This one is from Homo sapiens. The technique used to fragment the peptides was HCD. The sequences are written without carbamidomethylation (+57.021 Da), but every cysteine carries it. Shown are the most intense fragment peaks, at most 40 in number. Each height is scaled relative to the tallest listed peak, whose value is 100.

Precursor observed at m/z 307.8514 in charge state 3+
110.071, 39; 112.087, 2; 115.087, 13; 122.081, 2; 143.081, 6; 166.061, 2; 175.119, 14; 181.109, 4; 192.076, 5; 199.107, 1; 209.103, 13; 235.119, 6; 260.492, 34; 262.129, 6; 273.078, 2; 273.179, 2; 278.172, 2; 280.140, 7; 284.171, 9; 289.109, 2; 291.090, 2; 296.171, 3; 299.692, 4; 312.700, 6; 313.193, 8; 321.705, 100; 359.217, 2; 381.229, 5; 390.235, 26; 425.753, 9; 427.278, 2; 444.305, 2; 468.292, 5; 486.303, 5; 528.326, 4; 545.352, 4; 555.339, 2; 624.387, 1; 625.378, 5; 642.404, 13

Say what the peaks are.
321.71: y5++ | 110.07: H immonium | 260.49: y6+++ | 390.24: y6++ | 175.12: y1 | 115.09: a2 | 209.10: internal AH | 642.40: y5 | 425.75: y7++ | 284.17: y7+++ | 313.19: y5-NH3++ | 280.14: b3 | 312.70: y5-H2O++ | 143.08: b2 | 235.12: internal HP | 262.13: b3-H2O | 468.29: internal PTLR | 381.23: y6-H2O++ | 625.38: y5-NH3 | 528.33: y4-NH3 | 545.35: y4 | 181.11: internal AH-CO | 427.28: y3-NH3 | 273.18: y4++ | 444.31: y3 | 112.09: R-NH3 immonium | 199.11: internal PT | 624.39: y5-H2O

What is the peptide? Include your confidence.
AAHPTLRR
Probability correct: 99%